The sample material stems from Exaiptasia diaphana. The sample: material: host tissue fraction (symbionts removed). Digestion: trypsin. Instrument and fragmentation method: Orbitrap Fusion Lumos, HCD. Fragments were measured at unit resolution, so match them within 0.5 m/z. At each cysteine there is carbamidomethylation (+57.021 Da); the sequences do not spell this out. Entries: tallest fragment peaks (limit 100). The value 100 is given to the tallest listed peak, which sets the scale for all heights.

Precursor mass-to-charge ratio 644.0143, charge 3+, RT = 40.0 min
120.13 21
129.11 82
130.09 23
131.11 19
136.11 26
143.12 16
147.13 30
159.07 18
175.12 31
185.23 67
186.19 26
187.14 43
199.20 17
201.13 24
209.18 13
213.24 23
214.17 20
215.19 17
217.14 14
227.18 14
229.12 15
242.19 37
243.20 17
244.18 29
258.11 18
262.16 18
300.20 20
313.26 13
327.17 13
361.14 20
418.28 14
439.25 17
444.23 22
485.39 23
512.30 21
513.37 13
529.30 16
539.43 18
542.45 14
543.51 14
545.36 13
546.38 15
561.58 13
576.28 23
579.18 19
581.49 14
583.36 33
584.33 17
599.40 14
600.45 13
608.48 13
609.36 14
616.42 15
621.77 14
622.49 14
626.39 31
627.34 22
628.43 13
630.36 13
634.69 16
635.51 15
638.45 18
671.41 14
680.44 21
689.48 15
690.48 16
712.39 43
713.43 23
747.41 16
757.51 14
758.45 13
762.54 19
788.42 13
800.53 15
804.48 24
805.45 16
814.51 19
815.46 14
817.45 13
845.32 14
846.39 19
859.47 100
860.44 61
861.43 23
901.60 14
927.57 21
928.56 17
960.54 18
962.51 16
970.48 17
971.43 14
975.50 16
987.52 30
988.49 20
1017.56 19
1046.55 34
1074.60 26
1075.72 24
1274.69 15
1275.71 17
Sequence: LVSDKITVNGVDLHYEK
Match probability: 99%
Modified residues: none | Theoretical neutral mass: 1929.0207 Da | Error: +0.2 ppm | Intensity explained: 25% | From protein: AB hydrolase-1 domain-containing protein (A0A913Y7G4) | Residues: 27-43 | Order not fixed by the main ion series: L1-V2, D4-I6, G10-V11, Y15-E16
Interpreted peaks:
147.13	y1+
439.25	y3+
576.28	y4+
689.48	y5+
804.48	y6+
960.54	y8+
1074.60	y9+
1274.69	y11+
859.47	y15++
213.24	b2+
300.20	b3+
757.51	b7+
129.11	y1-H2O+
671.41	y5-H2O+
185.23	a2+
136.11	imm. Y
805.45	y6+ M+1